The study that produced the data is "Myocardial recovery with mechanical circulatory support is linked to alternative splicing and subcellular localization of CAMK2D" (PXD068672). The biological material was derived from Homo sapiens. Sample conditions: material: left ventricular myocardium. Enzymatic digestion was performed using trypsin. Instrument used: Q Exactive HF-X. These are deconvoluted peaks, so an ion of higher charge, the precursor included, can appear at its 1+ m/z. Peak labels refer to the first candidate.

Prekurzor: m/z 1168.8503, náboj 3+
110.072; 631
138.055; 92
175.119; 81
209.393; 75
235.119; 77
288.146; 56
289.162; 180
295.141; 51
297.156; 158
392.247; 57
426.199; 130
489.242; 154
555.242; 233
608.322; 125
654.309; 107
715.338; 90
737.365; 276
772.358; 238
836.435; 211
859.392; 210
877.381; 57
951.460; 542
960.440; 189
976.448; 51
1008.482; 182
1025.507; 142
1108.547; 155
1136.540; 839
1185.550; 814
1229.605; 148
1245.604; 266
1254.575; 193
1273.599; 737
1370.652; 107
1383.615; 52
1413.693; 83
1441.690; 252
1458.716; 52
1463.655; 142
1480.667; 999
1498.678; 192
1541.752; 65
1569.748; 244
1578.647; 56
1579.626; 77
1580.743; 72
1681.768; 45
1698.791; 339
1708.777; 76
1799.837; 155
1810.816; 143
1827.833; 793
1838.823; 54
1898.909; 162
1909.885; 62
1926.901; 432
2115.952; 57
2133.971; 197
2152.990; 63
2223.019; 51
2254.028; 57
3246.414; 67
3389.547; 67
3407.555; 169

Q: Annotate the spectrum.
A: 110.07 (imm H) | 175.12 (y1) | 235.12 (internal HP) | 289.16 (y2) | 297.16 (internal PAQ) | 392.25 (b1) | 426.20 (internal PAQE) | 489.24 (y4) | 555.24 (internal PAQEE) | 608.32 (b3) | 654.31 (internal PAQEEV) | 715.34 (y6) | 737.37 (b4) | 772.36 (y7) | 836.44 (b5) | 859.39 (y8) | 951.46 (b6) | 960.44 (y9) | 1008.48 (b7) | 1108.55 (a8) | 1136.54 (b8) | 1185.55 (y11) | 1245.60 (a9) | 1254.58 (y12-98) | 1273.60 (b9) | 1370.65 (b10) | 1383.62 (y13-98) | 1413.69 (a11) | 1441.69 (b11) | 1480.67 (y14-98) | 1541.75 (a12) | 1569.75 (b12) | 1578.65 (y14) | 1681.77 (b13-17) | 1698.79 (b13) | 1708.78 (y16-98) | 1799.84 (a14) | 1810.82 (b14-17) | 1827.83 (b14) | 1898.91 (a15) | 1909.89 (b15-17) | 1926.90 (b15) | 2133.97 (y20-98) | 2152.99 (b17)

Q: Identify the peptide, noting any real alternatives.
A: (tmtpro)-SSEEVDGQHPAQEEVPES(ph)PQTSGPEAENR (confident, 99%)

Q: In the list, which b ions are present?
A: b1, b3, b4, b5, b6, b7, b8, b9, b10, b11, b12, b13, b14, b15 and b17.